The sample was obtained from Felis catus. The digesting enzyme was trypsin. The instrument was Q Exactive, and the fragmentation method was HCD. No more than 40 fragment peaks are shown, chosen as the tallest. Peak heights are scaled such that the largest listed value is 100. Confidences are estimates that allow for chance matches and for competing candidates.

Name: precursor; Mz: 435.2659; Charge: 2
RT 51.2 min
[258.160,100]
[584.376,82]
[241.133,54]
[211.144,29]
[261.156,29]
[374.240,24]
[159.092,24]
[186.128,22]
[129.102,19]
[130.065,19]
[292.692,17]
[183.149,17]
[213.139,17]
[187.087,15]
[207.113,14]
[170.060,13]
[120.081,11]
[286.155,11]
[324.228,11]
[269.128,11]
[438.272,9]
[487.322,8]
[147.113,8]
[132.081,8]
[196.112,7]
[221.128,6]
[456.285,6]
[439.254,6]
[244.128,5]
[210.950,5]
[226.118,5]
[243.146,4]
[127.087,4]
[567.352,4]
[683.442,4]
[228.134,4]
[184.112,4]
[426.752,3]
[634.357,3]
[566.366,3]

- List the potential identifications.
  1. WVPLLNK | 0.99

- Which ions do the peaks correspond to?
  258.160 a2 | 584.376 y5 | 211.144 internal PL | 261.156 y2 | 374.240 y3 | 159.092 immonium W | 129.102 y1-H2O | 292.692 y5++ | 183.149 internal PL-CO | 286.155 b2 | 324.228 internal PLL | 438.272 internal PLLN | 487.322 y4 | 147.113 y1 | 244.128 y2-NH3 | 243.146 y2-H2O | 567.352 y5-NH3 | 683.442 y6 | 228.134 internal LN | 426.752 p-NH3++

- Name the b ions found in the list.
  b2.

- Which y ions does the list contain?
  y1, y2, y3, y4, y5 and y6.

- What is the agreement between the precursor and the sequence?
  From the calculated m/z, 435.2658, an error of +0.2 ppm follows.